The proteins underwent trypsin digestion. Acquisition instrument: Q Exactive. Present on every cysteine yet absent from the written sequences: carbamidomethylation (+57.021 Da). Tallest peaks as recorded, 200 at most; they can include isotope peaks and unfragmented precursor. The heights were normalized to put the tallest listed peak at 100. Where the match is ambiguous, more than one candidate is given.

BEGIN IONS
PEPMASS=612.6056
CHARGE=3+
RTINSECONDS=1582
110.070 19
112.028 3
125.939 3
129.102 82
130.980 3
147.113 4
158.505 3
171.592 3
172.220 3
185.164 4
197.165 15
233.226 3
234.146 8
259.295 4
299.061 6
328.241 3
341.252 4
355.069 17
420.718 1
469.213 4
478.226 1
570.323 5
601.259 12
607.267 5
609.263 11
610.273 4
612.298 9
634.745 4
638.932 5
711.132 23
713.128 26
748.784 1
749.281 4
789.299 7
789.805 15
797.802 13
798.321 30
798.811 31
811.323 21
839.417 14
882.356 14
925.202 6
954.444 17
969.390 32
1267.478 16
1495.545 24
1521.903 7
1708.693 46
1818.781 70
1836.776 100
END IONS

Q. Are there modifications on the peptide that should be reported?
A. None.

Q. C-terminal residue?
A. Lysine [K].

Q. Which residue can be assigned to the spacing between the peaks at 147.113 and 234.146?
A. The difference is 87.033, which corresponds to serine (S), residue mass 87.032.

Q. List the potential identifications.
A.
1) KIVNDCHSASDSCQSK [confident, 99%]

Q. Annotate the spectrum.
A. 110.070: H immonium | 129.102: y1-H2O | 147.113: y1 | 234.146: y2 | 341.252: b3 | 469.213: b8-NH3++ | 570.323: b5 | 609.263: y5 | 789.299: y14-NH3++ | 797.802: y14++ | 811.323: y7 | 882.356: y8 | 954.444: b8 | 969.390: y9 | 1495.545: y13

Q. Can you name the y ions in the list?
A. y1, y2, y5, y7, y8, y9, y13 and y14.

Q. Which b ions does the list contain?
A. b3, b5 and b8.

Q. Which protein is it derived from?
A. AT25667p (CG5122, Q8MSL6), residues 489 to 504; it is shared, with other genes numbering 1.